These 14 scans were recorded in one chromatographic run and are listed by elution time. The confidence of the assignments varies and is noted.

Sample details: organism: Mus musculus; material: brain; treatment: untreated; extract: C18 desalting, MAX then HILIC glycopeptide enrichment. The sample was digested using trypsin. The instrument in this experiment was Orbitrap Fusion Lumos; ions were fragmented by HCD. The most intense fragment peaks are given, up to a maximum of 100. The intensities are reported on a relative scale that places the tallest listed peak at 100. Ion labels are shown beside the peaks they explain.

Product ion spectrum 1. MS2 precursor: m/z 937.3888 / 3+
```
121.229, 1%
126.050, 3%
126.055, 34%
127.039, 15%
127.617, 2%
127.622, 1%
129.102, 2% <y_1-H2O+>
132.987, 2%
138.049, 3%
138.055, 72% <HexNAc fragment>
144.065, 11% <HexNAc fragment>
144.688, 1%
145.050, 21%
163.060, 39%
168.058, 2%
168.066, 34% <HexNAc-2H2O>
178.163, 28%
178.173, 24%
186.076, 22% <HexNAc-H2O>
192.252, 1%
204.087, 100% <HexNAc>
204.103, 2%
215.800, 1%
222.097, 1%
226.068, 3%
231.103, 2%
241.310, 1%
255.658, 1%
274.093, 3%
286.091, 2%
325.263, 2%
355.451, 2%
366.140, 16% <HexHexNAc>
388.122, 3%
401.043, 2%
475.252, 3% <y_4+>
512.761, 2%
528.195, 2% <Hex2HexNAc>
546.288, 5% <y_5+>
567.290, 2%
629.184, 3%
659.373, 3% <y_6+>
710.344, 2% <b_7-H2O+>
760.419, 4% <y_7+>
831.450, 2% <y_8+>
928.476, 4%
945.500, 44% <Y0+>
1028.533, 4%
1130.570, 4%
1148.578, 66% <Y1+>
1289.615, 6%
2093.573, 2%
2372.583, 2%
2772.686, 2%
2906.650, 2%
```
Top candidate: N[Glycan:HexNAc2Hex9]ATLAEQAK (confidence 90%)
Precursor mass error: +6.3 ppm
Share of listed intensity explained: 62%
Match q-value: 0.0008
Residues whose order the peaks leave open: E6-K9

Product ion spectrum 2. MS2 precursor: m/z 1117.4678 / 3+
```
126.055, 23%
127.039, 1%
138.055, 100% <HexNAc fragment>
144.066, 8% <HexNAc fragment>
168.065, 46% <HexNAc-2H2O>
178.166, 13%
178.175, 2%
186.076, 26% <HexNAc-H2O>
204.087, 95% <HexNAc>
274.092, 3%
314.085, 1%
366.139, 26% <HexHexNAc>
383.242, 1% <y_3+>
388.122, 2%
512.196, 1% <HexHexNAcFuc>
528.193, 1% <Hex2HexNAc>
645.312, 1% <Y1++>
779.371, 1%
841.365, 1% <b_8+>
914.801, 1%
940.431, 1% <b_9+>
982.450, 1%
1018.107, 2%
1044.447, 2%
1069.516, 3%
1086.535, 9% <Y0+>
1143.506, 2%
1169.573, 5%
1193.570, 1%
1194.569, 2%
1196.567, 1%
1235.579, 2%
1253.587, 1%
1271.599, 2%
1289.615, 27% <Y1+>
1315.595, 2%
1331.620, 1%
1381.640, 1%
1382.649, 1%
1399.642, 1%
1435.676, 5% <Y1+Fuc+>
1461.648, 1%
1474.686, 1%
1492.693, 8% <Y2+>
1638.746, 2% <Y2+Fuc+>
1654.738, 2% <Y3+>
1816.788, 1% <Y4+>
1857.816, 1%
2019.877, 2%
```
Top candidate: TLNC[Carbamidomethyl]SGAHVK plus an N-glycan near 2264 Da; its composition is open (confidence 90%)

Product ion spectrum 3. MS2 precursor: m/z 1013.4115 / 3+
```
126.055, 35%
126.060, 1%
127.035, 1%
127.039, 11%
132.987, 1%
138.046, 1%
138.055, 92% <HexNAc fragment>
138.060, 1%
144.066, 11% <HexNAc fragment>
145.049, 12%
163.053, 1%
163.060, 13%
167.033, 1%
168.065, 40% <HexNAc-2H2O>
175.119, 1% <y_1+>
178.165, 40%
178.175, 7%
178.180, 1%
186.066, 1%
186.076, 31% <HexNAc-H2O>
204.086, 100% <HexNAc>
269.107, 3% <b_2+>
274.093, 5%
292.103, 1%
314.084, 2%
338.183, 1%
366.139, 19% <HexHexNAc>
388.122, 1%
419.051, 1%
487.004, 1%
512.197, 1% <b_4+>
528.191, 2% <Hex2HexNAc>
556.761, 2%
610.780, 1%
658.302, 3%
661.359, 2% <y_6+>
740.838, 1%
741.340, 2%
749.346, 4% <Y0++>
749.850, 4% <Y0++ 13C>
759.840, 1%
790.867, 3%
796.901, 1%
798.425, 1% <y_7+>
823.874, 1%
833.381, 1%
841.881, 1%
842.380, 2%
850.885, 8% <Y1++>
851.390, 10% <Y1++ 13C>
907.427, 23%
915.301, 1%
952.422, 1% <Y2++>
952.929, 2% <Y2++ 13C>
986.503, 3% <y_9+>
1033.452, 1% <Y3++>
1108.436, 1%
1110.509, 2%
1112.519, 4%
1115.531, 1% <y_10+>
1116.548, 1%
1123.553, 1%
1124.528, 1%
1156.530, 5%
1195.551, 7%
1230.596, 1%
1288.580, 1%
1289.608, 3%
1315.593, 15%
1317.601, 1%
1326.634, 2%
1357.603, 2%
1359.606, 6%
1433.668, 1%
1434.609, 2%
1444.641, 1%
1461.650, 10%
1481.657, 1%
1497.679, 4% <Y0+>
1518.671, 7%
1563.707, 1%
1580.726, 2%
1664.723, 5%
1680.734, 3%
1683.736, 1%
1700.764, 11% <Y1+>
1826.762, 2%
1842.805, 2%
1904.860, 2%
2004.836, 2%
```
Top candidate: HMNETSHTQGSLR carrying about 1541 Da of N-glycan of unsettled composition (confidence 90%)

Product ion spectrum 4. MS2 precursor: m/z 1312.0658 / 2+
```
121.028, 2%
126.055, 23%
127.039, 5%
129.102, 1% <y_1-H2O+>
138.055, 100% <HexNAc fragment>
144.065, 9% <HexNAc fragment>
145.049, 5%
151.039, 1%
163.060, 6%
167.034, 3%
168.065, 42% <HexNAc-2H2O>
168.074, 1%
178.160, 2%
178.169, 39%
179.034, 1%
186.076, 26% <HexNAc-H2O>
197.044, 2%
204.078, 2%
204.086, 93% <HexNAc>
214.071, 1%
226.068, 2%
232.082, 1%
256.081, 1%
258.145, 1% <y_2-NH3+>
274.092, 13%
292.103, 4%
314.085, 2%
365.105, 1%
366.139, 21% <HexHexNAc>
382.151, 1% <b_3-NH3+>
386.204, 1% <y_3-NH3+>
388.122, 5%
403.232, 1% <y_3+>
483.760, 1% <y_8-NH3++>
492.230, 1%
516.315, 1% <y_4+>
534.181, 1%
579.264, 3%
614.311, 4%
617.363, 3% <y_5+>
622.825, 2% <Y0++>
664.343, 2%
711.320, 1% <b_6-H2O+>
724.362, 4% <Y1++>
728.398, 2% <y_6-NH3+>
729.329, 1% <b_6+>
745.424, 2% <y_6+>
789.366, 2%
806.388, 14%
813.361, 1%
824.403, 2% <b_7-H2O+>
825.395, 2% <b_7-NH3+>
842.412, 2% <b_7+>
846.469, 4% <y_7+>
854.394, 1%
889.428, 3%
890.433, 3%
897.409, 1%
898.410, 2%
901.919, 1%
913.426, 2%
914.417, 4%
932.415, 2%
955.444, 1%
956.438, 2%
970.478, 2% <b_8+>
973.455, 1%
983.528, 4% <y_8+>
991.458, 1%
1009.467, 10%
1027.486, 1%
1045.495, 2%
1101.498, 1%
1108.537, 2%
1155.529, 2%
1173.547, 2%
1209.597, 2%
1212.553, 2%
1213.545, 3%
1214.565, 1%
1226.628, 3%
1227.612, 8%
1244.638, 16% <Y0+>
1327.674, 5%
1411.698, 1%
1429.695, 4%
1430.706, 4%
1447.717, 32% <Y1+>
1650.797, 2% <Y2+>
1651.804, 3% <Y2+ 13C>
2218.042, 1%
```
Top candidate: FNHTQTIQQK carrying about 1378 Da of N-glycan of unsettled composition (confidence 90%)

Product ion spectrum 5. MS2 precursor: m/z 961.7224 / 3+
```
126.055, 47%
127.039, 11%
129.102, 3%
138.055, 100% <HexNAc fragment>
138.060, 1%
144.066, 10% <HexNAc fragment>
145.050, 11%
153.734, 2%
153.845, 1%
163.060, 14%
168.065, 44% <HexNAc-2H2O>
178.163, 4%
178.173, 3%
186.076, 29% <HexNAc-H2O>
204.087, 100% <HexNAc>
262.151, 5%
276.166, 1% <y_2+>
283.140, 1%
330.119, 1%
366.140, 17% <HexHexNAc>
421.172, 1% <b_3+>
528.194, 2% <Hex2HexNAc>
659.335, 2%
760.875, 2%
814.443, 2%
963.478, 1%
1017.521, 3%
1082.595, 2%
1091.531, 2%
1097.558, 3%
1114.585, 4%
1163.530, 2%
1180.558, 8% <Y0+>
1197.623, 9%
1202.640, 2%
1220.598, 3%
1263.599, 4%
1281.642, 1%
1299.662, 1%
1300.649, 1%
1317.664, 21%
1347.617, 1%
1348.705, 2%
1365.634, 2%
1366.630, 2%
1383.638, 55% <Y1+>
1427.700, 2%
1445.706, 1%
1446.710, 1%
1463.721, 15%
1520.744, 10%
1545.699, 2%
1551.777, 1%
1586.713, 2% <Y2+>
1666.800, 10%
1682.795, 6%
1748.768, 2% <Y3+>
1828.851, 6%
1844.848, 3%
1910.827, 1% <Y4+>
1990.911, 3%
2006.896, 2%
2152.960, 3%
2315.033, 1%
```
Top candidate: YEQLQN[Glycan:HexNAc2Hex8]ETR (confidence 90%)
Precursor mass error: +4.2 ppm
Share of listed intensity explained: 61%
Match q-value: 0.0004
Residues whose order the peaks leave open: Y1-Q3, L4-E7, T8-R9

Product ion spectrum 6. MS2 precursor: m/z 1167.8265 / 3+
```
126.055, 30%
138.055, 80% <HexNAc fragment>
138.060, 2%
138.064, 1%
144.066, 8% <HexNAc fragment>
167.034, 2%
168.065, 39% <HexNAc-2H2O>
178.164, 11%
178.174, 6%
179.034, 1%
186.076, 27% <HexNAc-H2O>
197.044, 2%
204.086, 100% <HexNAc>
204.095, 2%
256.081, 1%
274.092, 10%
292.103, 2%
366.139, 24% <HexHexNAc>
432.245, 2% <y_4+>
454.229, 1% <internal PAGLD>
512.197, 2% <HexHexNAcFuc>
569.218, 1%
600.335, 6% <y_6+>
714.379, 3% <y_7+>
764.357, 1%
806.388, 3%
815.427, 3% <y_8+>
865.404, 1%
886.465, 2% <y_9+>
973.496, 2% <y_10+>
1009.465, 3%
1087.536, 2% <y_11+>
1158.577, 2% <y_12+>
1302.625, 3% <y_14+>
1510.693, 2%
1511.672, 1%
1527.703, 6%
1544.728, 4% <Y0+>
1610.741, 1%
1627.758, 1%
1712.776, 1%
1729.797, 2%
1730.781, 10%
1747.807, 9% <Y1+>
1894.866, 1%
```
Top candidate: QNGSANSATNPAGLDK, glycosylated (about 1956 Da of glycan, composition uncertain), taking the precursor as the M+1 isotope peak (confidence 90%)

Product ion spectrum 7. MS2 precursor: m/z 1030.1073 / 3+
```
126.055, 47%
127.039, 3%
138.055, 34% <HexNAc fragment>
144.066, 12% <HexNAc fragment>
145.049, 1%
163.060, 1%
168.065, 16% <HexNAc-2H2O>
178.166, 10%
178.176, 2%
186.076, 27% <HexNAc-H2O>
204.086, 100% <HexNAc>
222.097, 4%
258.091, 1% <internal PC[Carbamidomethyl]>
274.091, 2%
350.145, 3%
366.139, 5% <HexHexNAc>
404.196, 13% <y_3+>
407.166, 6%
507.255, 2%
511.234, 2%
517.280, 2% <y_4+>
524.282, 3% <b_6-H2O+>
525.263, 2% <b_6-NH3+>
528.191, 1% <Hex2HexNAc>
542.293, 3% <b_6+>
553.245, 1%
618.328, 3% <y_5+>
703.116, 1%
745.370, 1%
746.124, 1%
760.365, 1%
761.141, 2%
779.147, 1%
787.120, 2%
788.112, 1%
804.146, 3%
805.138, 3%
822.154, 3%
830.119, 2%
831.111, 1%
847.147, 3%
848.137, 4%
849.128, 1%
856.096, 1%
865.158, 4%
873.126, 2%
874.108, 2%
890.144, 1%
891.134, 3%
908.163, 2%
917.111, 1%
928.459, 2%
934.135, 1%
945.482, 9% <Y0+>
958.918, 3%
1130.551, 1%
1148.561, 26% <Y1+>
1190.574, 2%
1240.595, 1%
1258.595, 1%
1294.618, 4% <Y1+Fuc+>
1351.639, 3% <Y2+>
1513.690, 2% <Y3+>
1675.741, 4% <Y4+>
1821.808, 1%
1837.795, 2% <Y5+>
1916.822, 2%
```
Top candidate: GGNVTLPC[Carbamidomethyl]K with an N-glycan of about 2143 Da, composition not settled (confidence 90%)

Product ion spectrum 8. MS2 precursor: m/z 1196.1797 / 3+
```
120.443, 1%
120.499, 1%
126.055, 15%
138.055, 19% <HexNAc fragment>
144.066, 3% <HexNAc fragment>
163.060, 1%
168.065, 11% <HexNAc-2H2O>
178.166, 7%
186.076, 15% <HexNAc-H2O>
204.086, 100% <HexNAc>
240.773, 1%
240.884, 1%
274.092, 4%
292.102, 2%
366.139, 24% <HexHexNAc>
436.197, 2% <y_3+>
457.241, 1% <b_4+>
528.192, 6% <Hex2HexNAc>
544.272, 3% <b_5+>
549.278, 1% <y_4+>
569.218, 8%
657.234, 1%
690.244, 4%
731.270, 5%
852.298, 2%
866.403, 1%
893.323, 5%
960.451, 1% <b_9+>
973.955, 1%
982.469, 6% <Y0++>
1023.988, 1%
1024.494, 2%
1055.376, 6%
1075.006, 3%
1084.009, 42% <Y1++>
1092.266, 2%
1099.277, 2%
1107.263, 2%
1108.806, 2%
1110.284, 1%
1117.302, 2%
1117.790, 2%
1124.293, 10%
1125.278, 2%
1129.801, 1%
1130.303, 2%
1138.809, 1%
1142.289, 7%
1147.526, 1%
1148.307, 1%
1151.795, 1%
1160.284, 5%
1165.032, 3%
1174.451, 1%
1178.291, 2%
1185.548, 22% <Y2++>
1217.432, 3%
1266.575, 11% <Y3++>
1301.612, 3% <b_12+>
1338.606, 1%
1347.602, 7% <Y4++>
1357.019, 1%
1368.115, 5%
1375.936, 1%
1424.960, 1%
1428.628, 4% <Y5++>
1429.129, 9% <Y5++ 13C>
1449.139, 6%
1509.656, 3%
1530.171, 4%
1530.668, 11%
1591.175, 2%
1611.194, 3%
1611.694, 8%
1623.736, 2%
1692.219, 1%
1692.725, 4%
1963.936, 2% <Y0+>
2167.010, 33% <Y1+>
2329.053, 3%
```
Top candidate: VTQQSPTSMNQVNLTC[Carbamidomethyl]R, glycosylated (about 1623 Da of glycan, composition uncertain) (confidence 90%)

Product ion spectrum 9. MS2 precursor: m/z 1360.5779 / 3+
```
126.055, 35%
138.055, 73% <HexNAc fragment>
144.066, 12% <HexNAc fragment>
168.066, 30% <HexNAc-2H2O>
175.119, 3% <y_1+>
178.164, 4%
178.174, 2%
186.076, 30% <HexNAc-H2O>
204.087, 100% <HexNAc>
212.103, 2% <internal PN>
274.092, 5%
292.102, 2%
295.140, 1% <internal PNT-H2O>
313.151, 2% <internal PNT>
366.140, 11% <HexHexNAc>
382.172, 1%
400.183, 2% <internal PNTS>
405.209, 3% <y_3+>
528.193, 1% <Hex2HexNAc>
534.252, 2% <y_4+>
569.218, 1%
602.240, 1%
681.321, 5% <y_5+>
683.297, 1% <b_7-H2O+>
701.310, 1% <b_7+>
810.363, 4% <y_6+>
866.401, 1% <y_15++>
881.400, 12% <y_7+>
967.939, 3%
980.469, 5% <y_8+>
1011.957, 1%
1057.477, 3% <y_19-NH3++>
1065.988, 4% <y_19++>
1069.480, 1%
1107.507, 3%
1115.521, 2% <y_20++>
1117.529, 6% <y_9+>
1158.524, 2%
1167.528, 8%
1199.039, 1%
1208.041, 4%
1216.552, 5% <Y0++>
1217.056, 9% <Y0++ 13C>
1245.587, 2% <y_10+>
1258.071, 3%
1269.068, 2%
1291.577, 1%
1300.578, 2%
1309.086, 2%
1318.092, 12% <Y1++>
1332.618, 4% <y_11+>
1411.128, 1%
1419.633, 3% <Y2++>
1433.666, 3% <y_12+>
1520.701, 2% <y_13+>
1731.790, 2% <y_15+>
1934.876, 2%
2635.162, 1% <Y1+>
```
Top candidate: SDVPNTSPNSTSQHVAEFETER carrying about 1648 Da of N-glycan of unsettled composition (confidence 90%)

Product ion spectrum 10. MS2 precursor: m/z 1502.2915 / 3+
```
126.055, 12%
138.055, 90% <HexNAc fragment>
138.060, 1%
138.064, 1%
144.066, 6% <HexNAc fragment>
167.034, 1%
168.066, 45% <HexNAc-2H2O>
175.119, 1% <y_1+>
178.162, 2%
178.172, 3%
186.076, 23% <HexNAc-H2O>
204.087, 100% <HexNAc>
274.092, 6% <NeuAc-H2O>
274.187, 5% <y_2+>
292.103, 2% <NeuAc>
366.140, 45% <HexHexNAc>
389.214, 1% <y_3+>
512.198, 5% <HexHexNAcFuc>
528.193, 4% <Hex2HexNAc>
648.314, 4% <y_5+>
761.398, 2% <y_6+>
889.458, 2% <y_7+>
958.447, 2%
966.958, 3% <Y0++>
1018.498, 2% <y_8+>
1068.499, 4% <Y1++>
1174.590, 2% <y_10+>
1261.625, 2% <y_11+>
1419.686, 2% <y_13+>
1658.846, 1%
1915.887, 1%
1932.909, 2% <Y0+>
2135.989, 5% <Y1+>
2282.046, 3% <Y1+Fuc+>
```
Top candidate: SPQSNGTSGVEQIC[Carbamidomethyl]VDVR with an N-glycan of about 2571 Da, composition not settled, taking the precursor as the M+1 isotope peak (confidence 90%)

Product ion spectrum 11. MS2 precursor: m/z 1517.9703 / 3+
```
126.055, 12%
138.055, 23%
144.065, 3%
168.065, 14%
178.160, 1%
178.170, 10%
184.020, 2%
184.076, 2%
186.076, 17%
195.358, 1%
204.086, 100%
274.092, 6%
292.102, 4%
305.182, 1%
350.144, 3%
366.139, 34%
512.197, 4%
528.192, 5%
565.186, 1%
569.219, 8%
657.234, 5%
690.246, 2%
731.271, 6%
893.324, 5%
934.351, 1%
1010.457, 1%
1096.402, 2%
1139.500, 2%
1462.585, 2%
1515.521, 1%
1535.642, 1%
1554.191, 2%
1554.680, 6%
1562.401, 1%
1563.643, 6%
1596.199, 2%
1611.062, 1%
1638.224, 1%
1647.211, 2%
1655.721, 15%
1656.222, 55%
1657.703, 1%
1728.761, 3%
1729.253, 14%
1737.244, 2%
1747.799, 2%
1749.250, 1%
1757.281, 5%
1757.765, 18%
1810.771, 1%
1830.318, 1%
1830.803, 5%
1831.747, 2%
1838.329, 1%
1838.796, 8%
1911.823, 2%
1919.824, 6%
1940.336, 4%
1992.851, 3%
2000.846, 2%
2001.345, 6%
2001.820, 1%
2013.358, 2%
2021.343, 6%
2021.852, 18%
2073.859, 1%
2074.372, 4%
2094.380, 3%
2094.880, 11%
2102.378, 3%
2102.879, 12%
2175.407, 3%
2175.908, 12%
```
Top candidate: no confident match

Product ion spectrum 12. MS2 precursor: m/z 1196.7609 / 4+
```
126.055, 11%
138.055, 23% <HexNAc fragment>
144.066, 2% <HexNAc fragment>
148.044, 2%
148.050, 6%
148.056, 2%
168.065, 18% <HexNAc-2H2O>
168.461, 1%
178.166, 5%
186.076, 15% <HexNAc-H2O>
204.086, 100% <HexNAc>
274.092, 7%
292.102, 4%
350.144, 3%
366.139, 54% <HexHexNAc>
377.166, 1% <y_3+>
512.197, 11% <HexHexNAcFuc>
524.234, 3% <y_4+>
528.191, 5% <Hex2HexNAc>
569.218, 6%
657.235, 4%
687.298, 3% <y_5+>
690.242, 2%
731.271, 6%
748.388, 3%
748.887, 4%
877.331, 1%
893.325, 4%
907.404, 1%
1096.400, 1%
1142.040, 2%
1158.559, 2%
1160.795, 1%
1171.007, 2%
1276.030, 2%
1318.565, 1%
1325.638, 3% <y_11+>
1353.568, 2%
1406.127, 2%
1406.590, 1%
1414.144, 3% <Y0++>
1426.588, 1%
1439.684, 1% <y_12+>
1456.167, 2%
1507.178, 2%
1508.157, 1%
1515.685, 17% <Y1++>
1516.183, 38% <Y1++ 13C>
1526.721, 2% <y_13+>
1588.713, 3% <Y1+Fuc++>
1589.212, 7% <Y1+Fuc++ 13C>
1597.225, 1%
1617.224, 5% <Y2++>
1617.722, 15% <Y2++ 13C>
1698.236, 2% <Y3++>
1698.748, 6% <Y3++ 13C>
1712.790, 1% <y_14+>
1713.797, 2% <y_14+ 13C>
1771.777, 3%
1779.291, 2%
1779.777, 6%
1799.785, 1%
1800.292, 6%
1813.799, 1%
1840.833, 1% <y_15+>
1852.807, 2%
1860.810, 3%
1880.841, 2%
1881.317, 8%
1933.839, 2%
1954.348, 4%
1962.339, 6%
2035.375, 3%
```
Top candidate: VDQNDNTSLQWSNPAQQTLYFDDK, glycosylated (about 1956 Da of glycan, composition uncertain), taking the precursor as the M+1 isotope peak (confidence 90%)

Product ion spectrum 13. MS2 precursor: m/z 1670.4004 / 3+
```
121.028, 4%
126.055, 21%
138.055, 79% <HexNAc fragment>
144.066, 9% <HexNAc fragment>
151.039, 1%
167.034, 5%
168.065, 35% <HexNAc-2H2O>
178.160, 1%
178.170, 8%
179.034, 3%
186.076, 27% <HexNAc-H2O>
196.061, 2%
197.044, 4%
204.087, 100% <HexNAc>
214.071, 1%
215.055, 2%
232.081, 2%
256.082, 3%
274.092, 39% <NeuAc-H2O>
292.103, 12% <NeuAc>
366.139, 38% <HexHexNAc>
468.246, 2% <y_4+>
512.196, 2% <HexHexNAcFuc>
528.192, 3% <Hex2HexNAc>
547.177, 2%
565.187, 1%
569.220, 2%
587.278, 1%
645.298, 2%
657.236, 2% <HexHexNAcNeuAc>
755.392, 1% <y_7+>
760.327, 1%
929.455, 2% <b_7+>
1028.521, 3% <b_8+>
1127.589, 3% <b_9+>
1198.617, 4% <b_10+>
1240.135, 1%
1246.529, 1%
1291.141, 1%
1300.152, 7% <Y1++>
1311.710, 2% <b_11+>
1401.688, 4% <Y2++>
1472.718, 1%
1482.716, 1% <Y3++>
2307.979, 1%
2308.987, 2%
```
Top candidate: YIITWDHVVALSNESTVTGYK with an N-glycan of about 2612 Da, composition not settled, taking the precursor as the M+1 isotope peak (confidence 90%)

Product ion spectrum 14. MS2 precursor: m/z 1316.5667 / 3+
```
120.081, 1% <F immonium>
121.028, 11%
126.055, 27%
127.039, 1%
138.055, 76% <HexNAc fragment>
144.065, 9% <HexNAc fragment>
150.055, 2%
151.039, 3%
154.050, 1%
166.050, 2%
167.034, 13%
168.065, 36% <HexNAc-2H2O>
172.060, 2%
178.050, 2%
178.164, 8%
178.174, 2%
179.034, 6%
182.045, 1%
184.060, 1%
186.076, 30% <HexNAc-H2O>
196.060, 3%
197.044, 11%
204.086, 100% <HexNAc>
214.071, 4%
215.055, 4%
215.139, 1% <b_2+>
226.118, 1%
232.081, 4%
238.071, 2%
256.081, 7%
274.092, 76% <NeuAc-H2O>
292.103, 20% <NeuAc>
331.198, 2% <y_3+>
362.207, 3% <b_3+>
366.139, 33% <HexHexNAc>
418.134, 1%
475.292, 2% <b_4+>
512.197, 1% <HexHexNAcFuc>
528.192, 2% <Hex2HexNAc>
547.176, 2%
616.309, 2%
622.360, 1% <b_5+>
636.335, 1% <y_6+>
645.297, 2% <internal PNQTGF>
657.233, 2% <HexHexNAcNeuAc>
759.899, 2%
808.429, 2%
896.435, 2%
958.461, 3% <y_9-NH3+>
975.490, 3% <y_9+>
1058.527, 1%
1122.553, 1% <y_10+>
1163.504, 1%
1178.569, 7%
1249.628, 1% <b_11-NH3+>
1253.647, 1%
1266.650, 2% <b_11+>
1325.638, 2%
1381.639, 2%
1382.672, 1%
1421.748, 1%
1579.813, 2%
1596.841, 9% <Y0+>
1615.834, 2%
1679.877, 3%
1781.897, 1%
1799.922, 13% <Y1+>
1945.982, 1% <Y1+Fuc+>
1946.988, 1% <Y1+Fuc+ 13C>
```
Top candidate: TLFLFPN[Glycan:HexNAc4Hex5Fuc1NeuAc2]QTGFPSK (confidence 90%)
Precursor mass error: +3.3 ppm
Share of listed intensity explained: 74%
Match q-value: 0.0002
Taxon: Mus musculus
Residues whose order the peaks leave open: T1-L2, P6-Q8, T9-F11, P12-K14